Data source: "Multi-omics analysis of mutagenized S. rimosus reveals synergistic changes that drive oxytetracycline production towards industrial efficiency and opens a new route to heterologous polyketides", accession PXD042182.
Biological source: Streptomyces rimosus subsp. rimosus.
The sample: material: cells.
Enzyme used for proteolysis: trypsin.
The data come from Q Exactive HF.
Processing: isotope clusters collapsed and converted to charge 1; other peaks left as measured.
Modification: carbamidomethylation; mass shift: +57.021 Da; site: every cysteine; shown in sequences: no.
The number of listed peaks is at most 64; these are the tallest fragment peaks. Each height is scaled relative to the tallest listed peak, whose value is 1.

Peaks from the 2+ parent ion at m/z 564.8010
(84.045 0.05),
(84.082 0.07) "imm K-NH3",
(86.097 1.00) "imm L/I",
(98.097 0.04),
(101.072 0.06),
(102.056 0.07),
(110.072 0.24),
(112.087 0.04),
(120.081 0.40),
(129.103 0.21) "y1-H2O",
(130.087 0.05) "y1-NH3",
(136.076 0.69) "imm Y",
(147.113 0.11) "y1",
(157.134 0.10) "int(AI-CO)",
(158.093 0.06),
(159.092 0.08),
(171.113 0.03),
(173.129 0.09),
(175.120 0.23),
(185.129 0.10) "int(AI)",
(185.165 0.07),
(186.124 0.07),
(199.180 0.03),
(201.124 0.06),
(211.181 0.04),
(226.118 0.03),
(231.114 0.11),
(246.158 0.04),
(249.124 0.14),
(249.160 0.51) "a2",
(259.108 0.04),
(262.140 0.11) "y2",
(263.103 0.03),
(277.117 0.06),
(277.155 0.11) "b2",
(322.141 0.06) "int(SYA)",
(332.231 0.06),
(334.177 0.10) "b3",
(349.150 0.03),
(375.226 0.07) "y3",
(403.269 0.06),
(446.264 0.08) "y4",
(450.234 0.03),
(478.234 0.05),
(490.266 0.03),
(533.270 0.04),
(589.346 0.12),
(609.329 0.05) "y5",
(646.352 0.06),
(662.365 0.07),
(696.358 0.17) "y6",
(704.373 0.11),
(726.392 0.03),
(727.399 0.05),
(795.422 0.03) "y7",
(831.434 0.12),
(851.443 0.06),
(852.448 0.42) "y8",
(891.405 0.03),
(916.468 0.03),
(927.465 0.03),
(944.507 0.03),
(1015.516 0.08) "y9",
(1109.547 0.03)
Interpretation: LYGVSYAIDK
Estimated probability: 99%
Modifications: none; Chemical formula: C53H81N11O16; Theoretical neutral mass: 1127.5863 Da; Error: +1.0 ppm; Share of listed intensity explained: 56%; Bond coverage: 9 of 9; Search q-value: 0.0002; Neutral mass: 1127.587 Da